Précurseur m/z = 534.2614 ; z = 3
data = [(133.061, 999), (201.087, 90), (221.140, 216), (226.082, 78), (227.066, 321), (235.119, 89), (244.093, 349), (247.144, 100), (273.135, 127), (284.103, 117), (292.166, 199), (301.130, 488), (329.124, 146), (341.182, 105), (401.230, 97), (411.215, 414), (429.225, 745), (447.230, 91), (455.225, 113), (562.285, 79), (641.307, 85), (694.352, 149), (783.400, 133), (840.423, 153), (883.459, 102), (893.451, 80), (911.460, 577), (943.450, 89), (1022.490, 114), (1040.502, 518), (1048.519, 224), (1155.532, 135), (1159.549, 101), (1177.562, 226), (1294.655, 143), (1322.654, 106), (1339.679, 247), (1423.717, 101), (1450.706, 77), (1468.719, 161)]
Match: KYHPDKNKEAGAEN
Est. probability: 90%
Modifications: none
Chemical formula: C68H105N21O24
Theoretical neutral mass: 1599.7641 Da
Share of listed intensity explained: 57%
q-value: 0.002
Source protein: DnaJ homolog subfamily B member 13 (dnj-13, Q20774)
Residues: 30-43
Ions assigned:
y1: 133.061
internal EA: 201.087
internal HP: 235.119
y2-18: 244.093
internal YH-28: 273.135
b2: 292.166
internal YH: 301.130
internal PDK: 341.182
a3: 401.230
b3-18: 411.215
b3: 429.225
internal PDKN: 455.225
b9-17(2+): 562.285
b5: 641.307
y9-17: 943.450
y11-17: 1155.532
b12-17: 1322.654
b12: 1339.679
b13-18: 1450.706
b13: 1468.719

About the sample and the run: The specimen is from Caenorhabditis elegans. Sample details: strain: syp-4::ha(ie29); gfp::cosa-1(meIs8); genotype: HA-tagged SYP-4, GFP-tagged COSA-1; material: meiotic nuclei from germline; time: young adult (48 hours after L1); medium: peptone-enriched nematode growth medium with E. coli OP50; treatment: bait: anti-HA antibody (SYP-4::HA); extract: anti-HA immunoprecipitation, in-gel digestion. Digestion: chymotrypsin.